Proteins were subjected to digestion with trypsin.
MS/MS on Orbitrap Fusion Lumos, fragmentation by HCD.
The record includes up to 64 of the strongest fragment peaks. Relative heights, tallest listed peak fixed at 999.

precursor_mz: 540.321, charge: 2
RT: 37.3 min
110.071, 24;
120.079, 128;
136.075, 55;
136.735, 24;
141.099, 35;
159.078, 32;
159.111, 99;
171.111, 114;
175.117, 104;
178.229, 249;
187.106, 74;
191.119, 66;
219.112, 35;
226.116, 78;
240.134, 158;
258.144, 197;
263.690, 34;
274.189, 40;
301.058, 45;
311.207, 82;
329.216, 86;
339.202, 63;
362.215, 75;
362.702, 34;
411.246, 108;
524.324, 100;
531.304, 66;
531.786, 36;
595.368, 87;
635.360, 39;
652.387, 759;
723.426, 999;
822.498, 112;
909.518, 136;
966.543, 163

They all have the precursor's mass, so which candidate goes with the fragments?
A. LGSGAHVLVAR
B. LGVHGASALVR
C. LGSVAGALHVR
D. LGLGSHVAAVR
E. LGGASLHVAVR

Best fit: C

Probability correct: 99%
Marked peaks: 110.07: immonium H | 159.11: int. SV-CO | 171.11: b2 | 175.12: y1 | 187.11: int. SV | 240.13: b3-H2O | 258.14: b3 | 274.19: y2 | 339.20: b4-H2O | 362.22: y7++ | 411.25: y3 | 524.32: y4 | 531.30: precursor-H2O++ | 595.37: y5 | 635.36: y6-NH3 | 652.39: y6 | 723.43: y7 | 822.50: y8 | 909.52: y9 | 966.54: y10